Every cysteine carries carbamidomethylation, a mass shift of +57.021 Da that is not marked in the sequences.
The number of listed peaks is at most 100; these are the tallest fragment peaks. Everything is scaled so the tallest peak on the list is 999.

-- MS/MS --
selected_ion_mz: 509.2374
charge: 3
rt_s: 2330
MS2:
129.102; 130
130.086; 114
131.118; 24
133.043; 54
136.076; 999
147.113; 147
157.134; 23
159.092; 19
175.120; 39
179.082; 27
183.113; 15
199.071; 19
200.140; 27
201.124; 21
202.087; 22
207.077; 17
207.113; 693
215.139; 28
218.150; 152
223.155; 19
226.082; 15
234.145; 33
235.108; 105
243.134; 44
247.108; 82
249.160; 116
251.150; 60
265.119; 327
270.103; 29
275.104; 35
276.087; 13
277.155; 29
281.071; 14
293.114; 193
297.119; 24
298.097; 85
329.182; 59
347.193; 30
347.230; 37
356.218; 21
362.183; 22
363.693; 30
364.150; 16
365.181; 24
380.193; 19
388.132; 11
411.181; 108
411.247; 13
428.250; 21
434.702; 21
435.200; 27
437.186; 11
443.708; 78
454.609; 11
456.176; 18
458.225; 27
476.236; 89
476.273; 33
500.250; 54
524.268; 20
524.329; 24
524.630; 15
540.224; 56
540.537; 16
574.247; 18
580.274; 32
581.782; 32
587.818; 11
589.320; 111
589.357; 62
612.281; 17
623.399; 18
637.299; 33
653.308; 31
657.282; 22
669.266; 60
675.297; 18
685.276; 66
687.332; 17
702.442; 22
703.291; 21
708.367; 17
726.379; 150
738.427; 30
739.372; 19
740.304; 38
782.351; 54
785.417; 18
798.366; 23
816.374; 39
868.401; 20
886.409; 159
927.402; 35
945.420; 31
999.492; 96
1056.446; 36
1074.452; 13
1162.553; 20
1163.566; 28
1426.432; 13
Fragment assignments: 129.102 (y1-H2O) | 130.086 (y1-NH3) | 133.043 (immonium C(cam)) | 136.076 (immonium Y) | 147.113 (y1) | 200.140 (y2-H2O) | 201.124 (y2-NH3) | 207.113 (a2) | 215.139 (int LE-CO) | 218.150 (y2) | 223.155 (int HL-CO) | 235.108 (b2) | 243.134 (int LE) | 249.160 (int YL-CO) | 251.150 (int HL) | 265.119 (int YE-CO) | 270.103 (int CH-CO) | 275.104 (int YE-H2O) | 277.155 (int YL) | 293.114 (int YE) | 298.097 (int CH) | 329.182 (y3-H2O) | 347.193 (y3) | 362.183 (int HLE-H2O) | 363.693 (y6++) | 364.150 (b3) | 380.193 (int HLE) | 411.181 (int LCH) | 434.702 (y7-H2O++) | 437.186 (int YLC) | 443.708 (y7++) | 456.176 (int YEY) | 458.225 (y4-H2O) | 476.236 (y4) | 500.250 (y8++) | 524.268 (int LCHL) | 540.224 (int CHLE) | 574.247 (int YLCH) | 581.782 (y9++) | 589.320 (y5) | 637.299 (y10-H2O++) | 708.367 (y6-H2O) | 726.379 (y6) | 868.401 (y7-H2O) | 886.409 (y7) | 999.492 (y8) | 1162.553 (y9) | 1163.566 (y9 isotope)
Proposed peptide: AYEYLCHLEEAK [almost certain]
Modified residues: only the fixed ones; Elemental formula: C68H100N16O22S; Theoretical neutral mass: 1524.6919 Da; Precursor error: -1.0 ppm; Intensity explained: 77%; Cleavages seen: 10 of 11

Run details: The sample is from Homo sapiens. Sample details: clinical group: histologically normal; time: adult; material: monocytes; extract: basic reversed-phase peptide fractionation; method: basic reversed-phase fractionation, LTQ Orbitrap Elite; fraction: 04. Fragmentation mode: HCD.